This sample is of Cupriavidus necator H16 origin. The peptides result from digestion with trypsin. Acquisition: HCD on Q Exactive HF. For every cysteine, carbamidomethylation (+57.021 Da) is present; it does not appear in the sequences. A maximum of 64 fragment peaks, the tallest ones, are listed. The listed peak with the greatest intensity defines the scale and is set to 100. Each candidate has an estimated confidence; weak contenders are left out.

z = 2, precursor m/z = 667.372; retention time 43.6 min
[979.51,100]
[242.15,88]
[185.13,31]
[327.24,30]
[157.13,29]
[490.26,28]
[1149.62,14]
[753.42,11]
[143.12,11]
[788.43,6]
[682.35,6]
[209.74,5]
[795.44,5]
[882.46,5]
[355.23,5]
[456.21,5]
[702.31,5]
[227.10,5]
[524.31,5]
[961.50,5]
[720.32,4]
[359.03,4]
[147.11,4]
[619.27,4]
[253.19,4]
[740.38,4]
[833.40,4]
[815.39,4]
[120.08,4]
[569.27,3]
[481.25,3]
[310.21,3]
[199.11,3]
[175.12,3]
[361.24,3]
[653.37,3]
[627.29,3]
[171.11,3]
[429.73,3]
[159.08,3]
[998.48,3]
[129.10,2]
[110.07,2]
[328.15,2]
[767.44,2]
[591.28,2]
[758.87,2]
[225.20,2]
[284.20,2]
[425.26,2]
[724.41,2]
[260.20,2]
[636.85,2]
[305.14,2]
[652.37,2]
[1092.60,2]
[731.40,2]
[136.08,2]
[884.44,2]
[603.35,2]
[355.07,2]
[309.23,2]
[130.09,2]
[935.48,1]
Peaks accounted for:
* 979.51 = y8
* 242.15 = b3
* 185.13 = b2
* 327.24 = a4
* 157.13 = a2
* 490.26 = y8^2
* 1149.62 = y10
* 753.42 = y6
* 143.12 = int LG-CO
* 882.46 = y7
* 355.23 = b4
* 456.21 = int PETQ
* 227.10 = int PE
* 524.31 = y4
* 961.50 = y8-H2O
* 720.32 = int PETQYT
* 147.11 = y1
* 619.27 = int PETQY
* 481.25 = y8-H2O^2
* 199.11 = int PE-CO
* 361.24 = y3
* 171.11 = int LG
* 129.10 = y1-H2O
* 328.15 = int PET
* 284.20 = int LGL
* 260.20 = y2
* 652.37 = y5
* 1092.60 = y9
* 136.08 = Imm-Y
* 130.09 = y1-NH3
First choice: ALGLPETQYTLK (prob. 0.99)
Modifications: none
Calculated mass: 1332.7289 Da
Bond coverage: 10 of 11
From protein: Uptake hydrogenase large subunit (hoxG, P31891)
Position in protein: 452-463
Protein's organism: Cupriavidus necator
Likely co-fragmented peptide: HLGATM(+15.99)IIENLGGAGGTIGAK, charge 3, m/z 666.36; its peaks: y7 603.35, b6 627.29, y9 731.40, b7 740.38, y10 788.43